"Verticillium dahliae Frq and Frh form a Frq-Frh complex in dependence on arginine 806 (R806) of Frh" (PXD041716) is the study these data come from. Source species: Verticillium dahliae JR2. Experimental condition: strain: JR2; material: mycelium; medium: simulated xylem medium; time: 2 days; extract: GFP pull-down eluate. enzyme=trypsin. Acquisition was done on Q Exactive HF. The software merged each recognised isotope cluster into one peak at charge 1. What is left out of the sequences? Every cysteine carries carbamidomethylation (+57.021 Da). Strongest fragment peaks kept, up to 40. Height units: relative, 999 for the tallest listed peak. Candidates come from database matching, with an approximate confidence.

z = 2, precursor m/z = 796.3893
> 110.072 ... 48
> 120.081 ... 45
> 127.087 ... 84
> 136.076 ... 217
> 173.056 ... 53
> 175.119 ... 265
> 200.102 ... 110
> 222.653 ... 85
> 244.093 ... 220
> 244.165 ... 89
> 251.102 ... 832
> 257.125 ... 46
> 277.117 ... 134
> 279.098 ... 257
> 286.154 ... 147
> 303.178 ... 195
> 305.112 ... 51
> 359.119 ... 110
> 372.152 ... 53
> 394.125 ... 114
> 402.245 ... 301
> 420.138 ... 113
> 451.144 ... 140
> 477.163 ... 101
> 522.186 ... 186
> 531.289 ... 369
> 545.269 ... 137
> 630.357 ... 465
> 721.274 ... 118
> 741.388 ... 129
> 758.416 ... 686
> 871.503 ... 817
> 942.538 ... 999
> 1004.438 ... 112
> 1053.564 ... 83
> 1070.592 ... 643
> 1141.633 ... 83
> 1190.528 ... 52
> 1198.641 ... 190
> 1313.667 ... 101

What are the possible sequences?
1. DYDGAQALQVEVQR [0.99]

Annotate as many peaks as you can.
942.538: y(8)+
251.102: a(2)+
871.503: y(7)+
758.416: y(6)+
1070.592: y(9)+
630.357: y(5)+
531.289: y(4)+
402.245: y(3)+
175.119: y(1)+
279.098: b(2)+
244.093: internal DGA
136.076: immonium Y
303.178: y(2)+
1198.641: y(11)+
522.186: b(5)+
286.154: y(2)-NH3+
451.144: b(4)+
741.388: y(6)-NH3+
721.274: b(7)+
394.125: b(3)+
200.102: internal AQ
1313.667: y(12)+
1053.564: y(9)-NH3+
1141.633: y(10)+
372.152: internal DGAQ
173.056: internal DG
1190.528: b(11)+
257.125: internal GAQ